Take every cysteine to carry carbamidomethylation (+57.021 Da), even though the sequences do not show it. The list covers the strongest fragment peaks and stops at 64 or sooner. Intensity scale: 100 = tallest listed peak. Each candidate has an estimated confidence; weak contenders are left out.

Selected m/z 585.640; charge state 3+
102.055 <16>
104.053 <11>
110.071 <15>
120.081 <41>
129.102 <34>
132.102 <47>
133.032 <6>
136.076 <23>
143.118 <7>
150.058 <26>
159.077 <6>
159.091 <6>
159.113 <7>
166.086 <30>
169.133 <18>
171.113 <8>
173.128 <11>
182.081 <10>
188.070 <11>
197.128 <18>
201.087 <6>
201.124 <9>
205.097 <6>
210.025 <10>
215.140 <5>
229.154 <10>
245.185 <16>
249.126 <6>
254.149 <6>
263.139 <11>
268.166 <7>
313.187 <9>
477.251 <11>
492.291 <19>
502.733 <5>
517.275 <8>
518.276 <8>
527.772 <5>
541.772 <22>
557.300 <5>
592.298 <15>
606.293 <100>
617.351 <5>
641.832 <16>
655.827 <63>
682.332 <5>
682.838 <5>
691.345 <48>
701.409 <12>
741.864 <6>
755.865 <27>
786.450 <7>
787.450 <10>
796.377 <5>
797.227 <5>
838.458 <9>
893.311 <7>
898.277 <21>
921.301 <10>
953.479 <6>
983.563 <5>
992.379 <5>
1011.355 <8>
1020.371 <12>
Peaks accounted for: 132.102: y1 +L; 245.185: y2 +L; 701.409: b6; 477.251: b8^2+ +HD; 541.772: b9^2+ +E; 606.293: b10^2+ +E; 655.827: b11^2+ +V; 691.345: b12^2+ +A; 755.865: b13^2+ +E; 682.838: b12-NH3^2+; 143.118: internal VA-CO; 171.113: internal VA; 201.087: internal AE; 102.055: E immonium; 110.071: H immonium; 120.081: F immonium
Candidates, best first:
- AFVRQVHDEEVAELL (0.99)
Modifications: none; Elemental formula: C78H123N21O25; Theoretical neutral mass: 1753.8999 Da; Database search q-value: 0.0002; Observed mass: 1753.898 Da; Residues whose order the peaks leave open: A1-V6, H7-D8

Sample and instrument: The sample originates from Homo sapiens. Recorded for this sample: material: prefrontal cortex, sarkosyl-insoluble filament extract; clinical group: FTLD-TDP type C; extract: sarkosyl-insoluble, chymotrypsin digest; fraction: 2. The peptides come from proteins digested with chymotrypsin. Instrument used: Q Exactive Plus. Fragmentation used: HCD.